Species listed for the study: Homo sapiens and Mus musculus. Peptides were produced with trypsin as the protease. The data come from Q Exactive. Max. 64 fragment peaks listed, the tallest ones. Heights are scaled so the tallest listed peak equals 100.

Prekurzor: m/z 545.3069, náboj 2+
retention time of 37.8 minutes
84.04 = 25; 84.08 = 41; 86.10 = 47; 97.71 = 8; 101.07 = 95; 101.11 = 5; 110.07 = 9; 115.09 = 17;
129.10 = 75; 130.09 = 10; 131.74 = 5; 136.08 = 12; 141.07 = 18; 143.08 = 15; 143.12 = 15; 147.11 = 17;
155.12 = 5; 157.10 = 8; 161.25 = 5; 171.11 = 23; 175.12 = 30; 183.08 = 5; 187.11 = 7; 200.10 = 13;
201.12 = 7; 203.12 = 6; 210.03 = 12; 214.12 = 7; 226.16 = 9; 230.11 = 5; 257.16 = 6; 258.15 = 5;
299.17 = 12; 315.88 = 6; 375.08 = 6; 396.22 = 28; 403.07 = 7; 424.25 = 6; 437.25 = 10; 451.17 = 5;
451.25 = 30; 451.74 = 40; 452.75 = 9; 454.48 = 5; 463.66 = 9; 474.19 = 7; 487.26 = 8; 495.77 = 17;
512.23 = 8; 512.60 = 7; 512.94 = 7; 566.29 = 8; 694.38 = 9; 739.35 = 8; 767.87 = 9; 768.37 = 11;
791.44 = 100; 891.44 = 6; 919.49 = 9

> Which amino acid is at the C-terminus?
R (arginine).

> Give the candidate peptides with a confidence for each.
VAQPKEVYR
Confidence in the match: 99%
Other contenders: none

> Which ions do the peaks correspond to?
{"791.44": "y6+", "101.07": "immonium Q", "84.08": "immonium K-NH3", "451.74": "y7-NH3++", "451.25": "y7-H2O++", "175.12": "y1+", "396.22": "b4+", "84.04": "immonium E-H2O", "171.11": "b2+", "495.77": "y8++", "143.12": "a2+", "299.17": "b3+", "136.08": "immonium Y", "437.25": "y3+", "919.49": "y7+", "694.38": "y5+", "566.29": "y4+", "487.26": "y8-NH3++", "101.11": "immonium K"}

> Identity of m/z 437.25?
The ion y3+ accounts for m/z 437.25: the last 3 residues (VYR), charge 1+.